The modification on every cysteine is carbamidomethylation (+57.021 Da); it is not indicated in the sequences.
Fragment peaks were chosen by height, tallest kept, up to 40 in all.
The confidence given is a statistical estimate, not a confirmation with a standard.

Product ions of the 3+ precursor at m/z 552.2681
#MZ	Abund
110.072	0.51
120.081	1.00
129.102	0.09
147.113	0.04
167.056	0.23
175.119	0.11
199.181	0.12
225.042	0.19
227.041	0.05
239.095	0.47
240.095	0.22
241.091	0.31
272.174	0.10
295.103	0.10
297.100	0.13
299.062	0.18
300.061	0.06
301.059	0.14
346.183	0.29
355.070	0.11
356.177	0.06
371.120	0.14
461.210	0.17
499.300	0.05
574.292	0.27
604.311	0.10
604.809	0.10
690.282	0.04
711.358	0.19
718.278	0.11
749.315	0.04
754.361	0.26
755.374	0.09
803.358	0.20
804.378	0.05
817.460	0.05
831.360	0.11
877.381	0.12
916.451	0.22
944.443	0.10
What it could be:
  FGNETFIIHLDNGR plus a sodium ion in place of a proton (+21.982 Da), site not determined (0.90)
Protein match: Extracellular serine/threonine protein kinase FAM20C (FAM20C, Q8IXL6)
Organism: Homo sapiens
Fragment ions:
- y1, 175.119
- y3, 346.183
- y4, 461.210
- y5, 574.292
- y6, 711.358
- y6 2+, 356.177
- y13 2+, 754.361
- b6, 718.278
- b7, 831.360
- b8, 944.443
- a6, 690.282
- a8, 916.451
- immonium H, 110.072
- immonium F, 120.081

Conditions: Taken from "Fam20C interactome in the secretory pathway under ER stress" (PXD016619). The sample was taken from Homo sapiens. Sample conditions: strain: HepG2; material: cells; genotype: FLAG-tagged Fam20C overexpression; extract: anti-FLAG immunoprecipitation, in-gel digest. Protease used: trypsin. Instrument: Q Exactive; fragmentation: HCD.